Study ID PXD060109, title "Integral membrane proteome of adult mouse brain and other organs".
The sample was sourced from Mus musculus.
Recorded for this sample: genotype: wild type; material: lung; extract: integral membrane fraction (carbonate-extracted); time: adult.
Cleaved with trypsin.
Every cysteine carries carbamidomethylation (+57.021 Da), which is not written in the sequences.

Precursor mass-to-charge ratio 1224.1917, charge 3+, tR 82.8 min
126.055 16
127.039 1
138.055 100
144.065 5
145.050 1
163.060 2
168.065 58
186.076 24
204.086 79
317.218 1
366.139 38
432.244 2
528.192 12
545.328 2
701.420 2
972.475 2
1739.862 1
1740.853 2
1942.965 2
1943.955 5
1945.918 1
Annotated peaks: y3 = 317.218, y4 = 432.244, y5 = 545.328, y7 = 701.420, oxonium HexNAc fragment = 138.055, oxonium HexNAc fragment = 144.065, oxonium HexNAc-2H2O = 168.065, oxonium HexNAc-H2O = 186.076, oxonium HexNAc = 204.086, oxonium HexHexNAc = 366.139, oxonium Hex2HexNAc = 528.192, Y0 = 1739.862, Y1 = 1942.965, Y0 iso1 = 1740.853, Y1 iso1 = 1943.955
Putative IDs:
1) VISNNCTSYGVLDIGK plus an N-glycan near 1931 Da; its composition is open	90%
Neutral mass: 3669.553 Da